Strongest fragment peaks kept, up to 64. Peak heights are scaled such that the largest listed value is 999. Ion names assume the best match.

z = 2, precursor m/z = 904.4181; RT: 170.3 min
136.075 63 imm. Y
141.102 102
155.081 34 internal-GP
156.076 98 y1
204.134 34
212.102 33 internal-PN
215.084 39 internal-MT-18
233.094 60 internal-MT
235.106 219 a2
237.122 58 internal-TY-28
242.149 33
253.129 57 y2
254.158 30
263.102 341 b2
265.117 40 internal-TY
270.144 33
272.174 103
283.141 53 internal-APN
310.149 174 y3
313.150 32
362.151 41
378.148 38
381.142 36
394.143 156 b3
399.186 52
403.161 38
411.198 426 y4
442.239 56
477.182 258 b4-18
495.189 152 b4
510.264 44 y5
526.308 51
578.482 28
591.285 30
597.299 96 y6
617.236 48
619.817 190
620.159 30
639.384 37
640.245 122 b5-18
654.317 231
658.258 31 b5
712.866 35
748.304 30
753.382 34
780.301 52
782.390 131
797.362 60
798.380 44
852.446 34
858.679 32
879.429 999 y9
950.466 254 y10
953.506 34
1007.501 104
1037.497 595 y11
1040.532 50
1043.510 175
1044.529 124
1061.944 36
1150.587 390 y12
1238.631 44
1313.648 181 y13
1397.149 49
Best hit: DFMTYLSAPNASVTGPH
Confidence: 0.99
Close rivals: n/a
Precursor error: -1.7 ppm
Intensity explained: 68%
Bonds covered: 13 of 16
Organism: Homo sapiens
Stretches of unproven order: D1-F2, P9-A11

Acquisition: The sample was prepared from Homo sapiens. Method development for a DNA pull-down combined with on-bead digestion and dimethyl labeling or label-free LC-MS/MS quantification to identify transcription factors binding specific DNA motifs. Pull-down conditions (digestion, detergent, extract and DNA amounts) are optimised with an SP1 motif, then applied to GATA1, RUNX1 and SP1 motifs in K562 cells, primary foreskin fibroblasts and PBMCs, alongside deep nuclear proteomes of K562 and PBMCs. The sample: strain: K562; treatment: none (nuclear proteome); extract: nuclear extract, FASP digest; method: label-free, SAX fractionation; fraction: SAX pH 6. Fragmentation was carried out by HCD.